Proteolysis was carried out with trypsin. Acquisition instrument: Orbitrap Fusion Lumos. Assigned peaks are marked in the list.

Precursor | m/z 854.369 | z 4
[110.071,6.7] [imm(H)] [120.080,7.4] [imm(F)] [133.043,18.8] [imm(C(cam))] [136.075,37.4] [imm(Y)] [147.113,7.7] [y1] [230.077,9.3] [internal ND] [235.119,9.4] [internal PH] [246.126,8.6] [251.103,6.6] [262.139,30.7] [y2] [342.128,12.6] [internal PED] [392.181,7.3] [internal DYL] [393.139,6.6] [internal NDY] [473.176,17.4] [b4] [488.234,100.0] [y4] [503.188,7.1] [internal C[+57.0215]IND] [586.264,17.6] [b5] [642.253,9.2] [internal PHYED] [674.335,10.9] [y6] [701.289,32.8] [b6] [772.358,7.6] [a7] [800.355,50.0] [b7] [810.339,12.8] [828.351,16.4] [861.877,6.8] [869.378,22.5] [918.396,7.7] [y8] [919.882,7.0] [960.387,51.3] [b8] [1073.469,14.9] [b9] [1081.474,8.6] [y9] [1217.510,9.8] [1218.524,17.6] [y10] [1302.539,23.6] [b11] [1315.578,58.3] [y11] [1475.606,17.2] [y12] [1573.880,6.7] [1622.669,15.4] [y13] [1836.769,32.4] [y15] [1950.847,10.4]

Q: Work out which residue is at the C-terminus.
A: Lysine, symbol K.

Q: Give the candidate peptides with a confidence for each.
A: GDYHIDVC[+57.0215]INDYLDVFC[+57.0215]PHYEDSVPEDK (near certain)

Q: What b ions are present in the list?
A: b4, b5, b6, b7, b8, b9 and b11.